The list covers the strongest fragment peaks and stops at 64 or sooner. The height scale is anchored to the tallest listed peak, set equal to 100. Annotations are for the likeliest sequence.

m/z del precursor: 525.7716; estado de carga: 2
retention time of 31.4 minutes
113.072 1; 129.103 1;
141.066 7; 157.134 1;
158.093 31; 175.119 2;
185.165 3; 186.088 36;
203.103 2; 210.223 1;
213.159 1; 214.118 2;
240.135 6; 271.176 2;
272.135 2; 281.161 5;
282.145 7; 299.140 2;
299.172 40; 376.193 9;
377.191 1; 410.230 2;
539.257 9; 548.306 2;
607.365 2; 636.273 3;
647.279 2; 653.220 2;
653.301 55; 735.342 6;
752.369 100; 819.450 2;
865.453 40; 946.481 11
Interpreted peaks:
y1 +R 175.119
y3 +SN 376.193
y4 +Y 539.257
y5 +N 653.301
y6 +V 752.369
y7 +I 865.453
b2 +NA 186.088
b3 +I 299.172
y2-NH3 272.135
y5-NH3 636.273
y6-NH3 735.342
b3-H2O 281.161
b3-NH3 282.145
a2 158.093
a3 271.176
int IV-CO 185.165
int IV 213.159
int VN 214.118
First choice: NAIVNYSNR (confidence 0.99)
Mods: none | Chemical formula: C44H71N15O15 | Theoretical neutral mass: 1049.5254 Da | Mass error: +3.1 ppm | Bond coverage: 6 of 8 | From protein: Sideroflexin-3 (SFXN3, Q9BWM7) | Neutral mass: 1049.529 Da | Order not shown by the fragments: N1-A2, S7-N8

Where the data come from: The sample derives from Homo sapiens. Ion dissociation was performed by HCD.